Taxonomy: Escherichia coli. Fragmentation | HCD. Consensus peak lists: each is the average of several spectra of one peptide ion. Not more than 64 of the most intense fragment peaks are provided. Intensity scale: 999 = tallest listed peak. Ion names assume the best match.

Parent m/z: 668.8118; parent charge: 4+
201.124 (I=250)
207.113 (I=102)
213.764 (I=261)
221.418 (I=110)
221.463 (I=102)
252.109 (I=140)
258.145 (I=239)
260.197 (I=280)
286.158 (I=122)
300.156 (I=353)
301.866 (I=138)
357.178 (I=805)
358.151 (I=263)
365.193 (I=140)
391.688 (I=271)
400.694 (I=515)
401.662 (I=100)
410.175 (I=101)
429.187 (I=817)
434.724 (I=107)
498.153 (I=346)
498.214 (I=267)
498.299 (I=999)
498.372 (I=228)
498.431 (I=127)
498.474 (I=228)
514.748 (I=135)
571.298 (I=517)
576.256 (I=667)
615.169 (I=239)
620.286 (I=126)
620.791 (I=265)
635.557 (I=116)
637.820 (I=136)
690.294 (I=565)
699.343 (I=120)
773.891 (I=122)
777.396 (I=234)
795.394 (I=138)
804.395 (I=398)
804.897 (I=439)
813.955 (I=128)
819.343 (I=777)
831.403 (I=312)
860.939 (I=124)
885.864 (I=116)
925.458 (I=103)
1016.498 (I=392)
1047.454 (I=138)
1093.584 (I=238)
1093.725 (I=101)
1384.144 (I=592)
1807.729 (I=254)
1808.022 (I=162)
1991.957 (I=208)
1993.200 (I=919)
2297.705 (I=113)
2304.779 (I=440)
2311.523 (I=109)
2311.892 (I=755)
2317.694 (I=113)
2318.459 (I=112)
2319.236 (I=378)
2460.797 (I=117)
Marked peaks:
b6(2+)	357.178
b7(2+)	400.694
y11-18	1016.498
b5(2+)	300.156
y2	260.197
b7-18(2+)	391.688
b2	252.109
b3	365.193
b11(2+)	637.820
b9(2+)	514.748
y5-17(2+)	286.158
Putative peptide: HNLPHNSLN(+0.98)FVFH(+79.97)GGSGSTAQEIK [0.90]
Intensity explained: 18% | Backbone bonds with an ion: 8 of 23